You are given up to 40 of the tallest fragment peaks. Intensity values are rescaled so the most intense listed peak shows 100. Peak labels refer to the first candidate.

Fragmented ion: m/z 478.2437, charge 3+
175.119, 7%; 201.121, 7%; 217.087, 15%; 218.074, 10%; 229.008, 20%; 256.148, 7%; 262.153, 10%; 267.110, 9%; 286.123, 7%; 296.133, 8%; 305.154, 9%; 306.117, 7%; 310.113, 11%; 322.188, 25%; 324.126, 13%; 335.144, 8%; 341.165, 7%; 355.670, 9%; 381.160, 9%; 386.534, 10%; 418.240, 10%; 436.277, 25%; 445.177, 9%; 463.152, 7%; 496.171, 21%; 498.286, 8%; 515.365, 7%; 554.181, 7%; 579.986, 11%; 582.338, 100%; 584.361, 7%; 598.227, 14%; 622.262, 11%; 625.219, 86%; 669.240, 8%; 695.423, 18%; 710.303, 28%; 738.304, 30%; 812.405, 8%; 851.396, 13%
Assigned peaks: y4 = 582.338, b6 = 625.219, b7 = 738.304, y2 = 322.188, b5 = 496.171, y5 = 695.423, b8 = 851.396, b3 = 324.126, internal-DHG = 310.113, y3-NH3 = 418.240, a3 = 296.133, y1 = 175.119, b3-H2O = 306.117
Candidates:
* ADHGDEILFIFR: 99%
Modifications: none
Chemical formula: C66H97N17O19
Monoisotopic mass: 1431.7147 Da
Cleavages seen: 7 of 11
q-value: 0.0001

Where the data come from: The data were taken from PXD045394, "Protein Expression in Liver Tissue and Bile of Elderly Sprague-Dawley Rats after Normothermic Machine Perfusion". Organism of origin: Rattus norvegicus. Conditions of this sample: strain: Sprague-Dawley; material: liver tissue. The protein sample was treated with trypsin for digestion. Acquisition was done on impact II.